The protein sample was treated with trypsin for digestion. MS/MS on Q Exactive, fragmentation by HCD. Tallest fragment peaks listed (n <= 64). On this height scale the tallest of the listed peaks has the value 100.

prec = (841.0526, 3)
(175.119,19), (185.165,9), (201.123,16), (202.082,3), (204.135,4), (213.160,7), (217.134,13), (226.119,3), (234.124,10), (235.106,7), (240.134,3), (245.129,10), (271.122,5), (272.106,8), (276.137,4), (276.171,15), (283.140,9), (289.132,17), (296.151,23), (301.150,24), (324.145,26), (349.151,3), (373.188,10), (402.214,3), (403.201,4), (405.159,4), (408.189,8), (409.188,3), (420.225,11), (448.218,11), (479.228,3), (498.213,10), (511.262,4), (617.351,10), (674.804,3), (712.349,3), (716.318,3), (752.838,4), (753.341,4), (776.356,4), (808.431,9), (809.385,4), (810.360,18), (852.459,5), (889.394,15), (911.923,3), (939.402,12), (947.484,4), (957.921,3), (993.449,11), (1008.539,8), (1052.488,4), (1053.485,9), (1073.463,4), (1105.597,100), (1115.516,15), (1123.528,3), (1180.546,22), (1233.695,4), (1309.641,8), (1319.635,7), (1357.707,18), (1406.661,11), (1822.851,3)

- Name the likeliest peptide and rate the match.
  LVYC(cam)AHC(cam)LGVPGARPC(cam)PDYC(cam)R
Certainty: 0.99
Not ruled out: none in contention

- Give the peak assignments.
  175.119 (y1), 185.165 (a2), 213.160 (b2), 498.213 (y3), 674.804 (y11^2), 752.838 (y13^2), 753.341 (y13^2+i), 809.385 (y14^2), 889.394 (y15^2), 957.921 (y16^2), 993.449 (y17^2), 1073.463 (y18^2)

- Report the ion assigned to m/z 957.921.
  m/z 957.921 corresponds to y16^2, i.e. the last 16 residues (HCLGVPGARPCPDYCR), charge 2+.

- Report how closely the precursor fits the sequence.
  That is an error of +3.0 ppm, since the calculated m/z is 841.0500.

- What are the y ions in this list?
  y1, y3, y11, y13, y14, y15, y16, y17 and y18.